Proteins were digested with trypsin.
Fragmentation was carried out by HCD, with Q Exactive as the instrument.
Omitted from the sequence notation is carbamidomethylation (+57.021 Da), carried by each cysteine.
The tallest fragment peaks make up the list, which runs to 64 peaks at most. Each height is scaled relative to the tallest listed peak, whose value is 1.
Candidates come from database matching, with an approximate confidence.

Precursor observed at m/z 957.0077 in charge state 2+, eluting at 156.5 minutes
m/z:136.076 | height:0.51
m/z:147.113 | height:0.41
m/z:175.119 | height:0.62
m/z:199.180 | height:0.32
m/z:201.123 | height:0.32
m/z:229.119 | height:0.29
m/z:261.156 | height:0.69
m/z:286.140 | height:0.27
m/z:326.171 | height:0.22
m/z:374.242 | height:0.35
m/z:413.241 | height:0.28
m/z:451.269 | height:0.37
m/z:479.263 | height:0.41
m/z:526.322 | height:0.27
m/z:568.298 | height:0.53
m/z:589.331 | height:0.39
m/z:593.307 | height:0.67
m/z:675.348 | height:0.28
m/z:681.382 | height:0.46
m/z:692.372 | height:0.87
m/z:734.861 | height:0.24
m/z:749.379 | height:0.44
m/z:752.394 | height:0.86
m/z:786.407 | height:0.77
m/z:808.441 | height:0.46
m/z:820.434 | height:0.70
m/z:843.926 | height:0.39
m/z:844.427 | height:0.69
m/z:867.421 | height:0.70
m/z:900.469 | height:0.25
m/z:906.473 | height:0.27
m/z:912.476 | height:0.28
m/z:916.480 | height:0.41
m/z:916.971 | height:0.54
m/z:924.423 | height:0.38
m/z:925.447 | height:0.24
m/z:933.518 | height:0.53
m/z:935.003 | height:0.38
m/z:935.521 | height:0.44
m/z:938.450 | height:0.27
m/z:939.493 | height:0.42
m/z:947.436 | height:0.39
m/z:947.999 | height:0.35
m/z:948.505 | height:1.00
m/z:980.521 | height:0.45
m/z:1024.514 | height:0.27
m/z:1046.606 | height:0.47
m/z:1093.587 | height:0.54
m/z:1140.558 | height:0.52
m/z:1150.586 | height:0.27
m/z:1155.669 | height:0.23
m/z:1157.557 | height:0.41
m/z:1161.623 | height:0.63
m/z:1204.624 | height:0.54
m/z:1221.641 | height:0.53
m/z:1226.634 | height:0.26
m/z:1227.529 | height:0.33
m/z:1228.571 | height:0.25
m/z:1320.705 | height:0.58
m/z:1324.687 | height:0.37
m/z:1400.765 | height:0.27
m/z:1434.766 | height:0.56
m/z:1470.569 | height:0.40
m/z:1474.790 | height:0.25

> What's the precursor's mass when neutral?
1912.001 Da. Working: subtract the proton mass 1.00728 from the m/z, then multiply by 2.

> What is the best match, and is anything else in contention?
LLDHNVQLLDYSQLNK - 99%

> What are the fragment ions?
948.505: prec-NH3^2
692.372: b6
752.394: y6
786.407: y13^2
867.421: y7
820.434: b7
261.156: y2
844.427: y14^2+i
593.307: b5
1161.623: b10
1320.705: y11
1434.766: y12
1204.624: y10-NH3
1093.587: y9
1221.641: y10
933.518: b8
136.076: imm. Y
1046.606: b9
980.521: y8
479.263: b4
147.113: y1
916.480: b8-NH3
843.926: y14^2
589.331: y5
451.269: a4
1324.687: b11
947.999: prec-H2O^2
374.242: y3
199.180: a2
201.123: internal LD-CO
229.119: internal LD
675.348: b6-NH3
900.469: y15^2

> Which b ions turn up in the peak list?
b4, b5, b6, b7, b8, b9, b10 and b11.